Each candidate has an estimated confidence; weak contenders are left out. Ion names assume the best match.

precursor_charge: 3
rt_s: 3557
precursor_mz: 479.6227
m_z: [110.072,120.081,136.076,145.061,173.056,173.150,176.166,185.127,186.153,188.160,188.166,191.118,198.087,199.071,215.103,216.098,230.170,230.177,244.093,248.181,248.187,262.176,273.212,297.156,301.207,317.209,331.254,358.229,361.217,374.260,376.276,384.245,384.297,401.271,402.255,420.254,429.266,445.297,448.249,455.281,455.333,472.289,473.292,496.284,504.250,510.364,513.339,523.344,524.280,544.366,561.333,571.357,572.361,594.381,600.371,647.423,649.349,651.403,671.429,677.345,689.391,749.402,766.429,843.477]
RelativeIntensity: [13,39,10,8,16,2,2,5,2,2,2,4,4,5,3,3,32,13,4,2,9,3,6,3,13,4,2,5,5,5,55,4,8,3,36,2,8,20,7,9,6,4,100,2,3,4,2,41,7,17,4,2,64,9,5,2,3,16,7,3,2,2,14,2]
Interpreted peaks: 376.276 -> y1 | 523.344 -> y2 | 262.176 -> y2(2+) | 594.381 -> y3 | 651.403 -> y4 | 766.429 -> y5 | 301.207 -> b1 | 402.255 -> b2 | 473.292 -> b3 | 572.361 -> b4 | 671.429 -> b5 | 843.477 -> b7 | 749.402 -> y5-NH3 | 384.245 -> b2-H2O | 455.281 -> b3-H2O | 273.212 -> a1 | 374.260 -> a2 | 445.297 -> a3 | 544.366 -> a4 | 145.061 -> internal DG-CO | 173.056 -> internal DG | 215.103 -> internal VD | 244.093 -> internal DGA | 120.081 -> immonium F | 230.170 -> tag ion
Leading candidate: [TMT6plex]-ATAVVDGAFK[TMT6plex]
How sure: confident
Lower-ranked matches: none found
PTMs: a TMT 6/10/11-plex tag on the N-terminus and a TMT 6/10/11-plex tag on K10 | Elemental formula: C60[13C]8H111N13[15N]2O18 | Mass error: +1.5 ppm | Explained intensity: 75% | Bonds covered: 9 of 9 | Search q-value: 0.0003 | Protein: Peroxiredoxin-2 (PRDX2, P32119) | Protein's organism: Homo sapiens | Precursor neutral mass: 1435.846 Da | Order taken from the database: none

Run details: Biological source: Homo sapiens. Experimental condition: run type: fraction series; material: cells; fraction: 5. Cleavage enzyme: trypsin. Acquisition: HCD on Q Exactive HF.